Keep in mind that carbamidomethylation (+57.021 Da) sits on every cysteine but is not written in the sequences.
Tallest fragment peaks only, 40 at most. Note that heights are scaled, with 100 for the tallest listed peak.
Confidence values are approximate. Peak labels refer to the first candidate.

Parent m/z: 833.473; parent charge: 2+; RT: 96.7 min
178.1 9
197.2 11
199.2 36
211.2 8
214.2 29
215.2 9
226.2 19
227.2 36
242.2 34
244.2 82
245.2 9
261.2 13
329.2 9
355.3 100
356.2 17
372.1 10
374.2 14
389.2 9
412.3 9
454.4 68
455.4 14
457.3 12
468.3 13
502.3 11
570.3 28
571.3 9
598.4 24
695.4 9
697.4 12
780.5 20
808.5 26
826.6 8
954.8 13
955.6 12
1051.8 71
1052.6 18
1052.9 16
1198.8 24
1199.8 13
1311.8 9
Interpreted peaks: y2 at 244.2, y4 at 454.4, y6 at 697.4, y7 at 826.6, y10 at 1051.8, y11 at 1198.8, y12 at 1311.8, b2 at 227.2, b3 at 355.3, b4 at 468.3, y2-H2O at 226.2, y7-H2O at 808.5, b5-NH3 at 598.4, b6-NH3 at 695.4, a2 at 199.2, b3 isotope at 356.2, y4 isotope at 455.4, y10 isotope at 1052.6, y11 isotope at 1199.8
First choice: LLQIFPGAEGWPLPK
Estimated confidence: 99%
Modified residues: none; Formula: C82H124N18O19; Theoretical neutral mass: 1664.9290 Da; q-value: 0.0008; Cleavage: one end was not made by the enzyme; Order not fixed by the main ion series: P6-A8, G10-W11, P12-L13, P14-K15

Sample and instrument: The proteins underwent trypsin digestion. For these spectra the fragmentation method was HCD. Fragment m/z values are accurate only to about 0.5.